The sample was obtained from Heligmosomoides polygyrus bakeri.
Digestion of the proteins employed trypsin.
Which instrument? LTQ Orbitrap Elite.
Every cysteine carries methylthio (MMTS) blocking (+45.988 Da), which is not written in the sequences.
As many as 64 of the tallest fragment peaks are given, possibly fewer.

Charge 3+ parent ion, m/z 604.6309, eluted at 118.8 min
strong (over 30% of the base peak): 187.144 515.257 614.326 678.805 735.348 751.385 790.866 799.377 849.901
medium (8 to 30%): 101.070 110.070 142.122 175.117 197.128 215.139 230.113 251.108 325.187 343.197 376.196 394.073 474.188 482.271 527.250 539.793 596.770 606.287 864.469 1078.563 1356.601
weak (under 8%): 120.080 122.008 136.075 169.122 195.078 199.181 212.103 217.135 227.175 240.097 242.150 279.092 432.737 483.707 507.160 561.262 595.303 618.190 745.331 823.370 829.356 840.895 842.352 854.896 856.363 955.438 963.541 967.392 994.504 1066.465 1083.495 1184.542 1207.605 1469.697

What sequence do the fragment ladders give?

Precursor neutral mass is 1810.871 Da (m/z 604.6309, charge state 3+).

y series read C-terminus first; origin at water plus a proton (19.018):
y1 175.117: +156.099 = R
y? 515.257: +340.140 = a gap (residues unknown)
y? 614.326: +99.069 = V
y? 751.385: +137.059 = H
y? 864.469: +113.084 = L/I
y? 963.541: +99.072 = V
y? 1078.563: +115.022 = D
y? 1207.605: +129.042 = E
y? 1356.601: +148.996 = C(+45.99)
y? 1469.697: +113.096 = L/I
Final y -> MH+: 342.18 = tentatively R + W, order unknown

Series: b; read from: N-terminus; start: a proton (1.007):
b2 215.139: +214.132 = tentatively L/I + T, order unknown
b3 343.197: +128.058 = Q

Together the steps give <gap 214.132>QLCEDVLHV<gap 340.140>R, with each open stretch written as its mass. Leu and Ile weigh the same, so both are written L.

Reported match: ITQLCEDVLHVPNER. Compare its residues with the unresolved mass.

IT accounts for the 214.132 gap (calc. 214.132).
PNE accounts for the 340.140 gap (calc. 340.138).
Whole peptide: calculated 1810.871 Da, measured 1810.871.

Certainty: 0.99
Ion assignments: 101.070 imm Q, 110.070 imm H, 175.117 y1, 187.144 a2, 197.128 b2-H2O, 212.103 internal-PN, 215.139 b2, 230.113 internal-TQ, 242.150 internal-QL, 325.187 b3-H2O, 343.197 b3, 376.196 y6 2+, 394.073 internal-CED, 432.737 y7 2+, 482.271 y8 2+, 507.160 internal-LCED, 515.257 y4, 595.303 y10-H2O 2+, 614.326 y5, 678.805 y11 2+, 735.348 y12 2+, 751.385 y6, 790.866 y13-NH3 2+, 799.377 y13 2+, 840.895 y14-H2O 2+, 849.901 y14 2+, 864.469 y7, 963.541 y8, 1078.563 y9, 1207.605 y10, 1356.601 y11, 1469.697 y12